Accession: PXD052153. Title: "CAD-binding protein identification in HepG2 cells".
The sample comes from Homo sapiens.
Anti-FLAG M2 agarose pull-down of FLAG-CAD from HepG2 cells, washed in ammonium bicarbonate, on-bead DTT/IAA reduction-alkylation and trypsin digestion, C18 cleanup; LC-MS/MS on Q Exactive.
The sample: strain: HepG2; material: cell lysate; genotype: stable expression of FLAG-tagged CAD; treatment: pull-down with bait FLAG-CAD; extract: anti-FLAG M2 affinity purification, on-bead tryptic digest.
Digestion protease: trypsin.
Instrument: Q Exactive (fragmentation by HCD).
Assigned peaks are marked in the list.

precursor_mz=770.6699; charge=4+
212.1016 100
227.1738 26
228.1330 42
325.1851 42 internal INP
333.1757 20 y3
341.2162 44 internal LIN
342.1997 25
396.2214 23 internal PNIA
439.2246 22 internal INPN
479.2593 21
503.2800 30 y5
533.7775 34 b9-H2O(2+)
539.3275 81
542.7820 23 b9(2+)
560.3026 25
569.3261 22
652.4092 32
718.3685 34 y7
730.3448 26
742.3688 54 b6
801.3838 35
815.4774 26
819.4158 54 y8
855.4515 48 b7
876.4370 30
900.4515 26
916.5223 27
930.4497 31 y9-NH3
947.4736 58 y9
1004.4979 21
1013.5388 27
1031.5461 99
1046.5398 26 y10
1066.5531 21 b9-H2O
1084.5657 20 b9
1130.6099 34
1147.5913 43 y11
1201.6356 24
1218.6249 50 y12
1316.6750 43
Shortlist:
* [Carbamidomethyl]-ALKEENIQTLLINPNIATVQTSQGLADK | long shot, 20%
* ALK[Carbamidomethyl]EENIQTLLINPNIATVQTSQGLADK | long shot, 5%
* ALKE[Carbamidomethyl]ENIQTLLINPNIATVQTSQGLADK | long shot, 5%
* ALKEE[Carbamidomethyl]NIQTLLINPNIATVQTSQGLADK | long shot, 5%
* something else | likely, 65%
The fragments leave the site open.
Observed mass: 3078.650 Da